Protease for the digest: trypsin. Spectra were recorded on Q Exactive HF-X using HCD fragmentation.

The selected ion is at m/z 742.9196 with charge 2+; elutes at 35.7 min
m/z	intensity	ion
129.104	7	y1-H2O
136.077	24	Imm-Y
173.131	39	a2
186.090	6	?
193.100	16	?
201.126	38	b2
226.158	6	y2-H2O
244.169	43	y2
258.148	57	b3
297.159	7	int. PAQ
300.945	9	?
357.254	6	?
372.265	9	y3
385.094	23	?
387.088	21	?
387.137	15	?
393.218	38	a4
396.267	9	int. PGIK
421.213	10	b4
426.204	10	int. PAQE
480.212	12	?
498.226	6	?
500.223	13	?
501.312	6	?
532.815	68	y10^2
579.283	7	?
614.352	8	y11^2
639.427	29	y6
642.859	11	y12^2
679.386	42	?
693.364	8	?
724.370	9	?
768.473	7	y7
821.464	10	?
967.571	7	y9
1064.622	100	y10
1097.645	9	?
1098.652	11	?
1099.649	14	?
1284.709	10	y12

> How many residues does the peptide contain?
Length: 14 residues.

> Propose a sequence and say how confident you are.
SIGYPAQEPGIKPK
Confidence in the match: high, 99%

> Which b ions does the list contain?
b2, b3 and b4.

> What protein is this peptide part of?
Nitroreductase family protein (KIJ12_00810, A0A9Q3SX59, Leuconostoc gasicomitatum), residues 163 to 176; it is shared, with other genes numbering 1.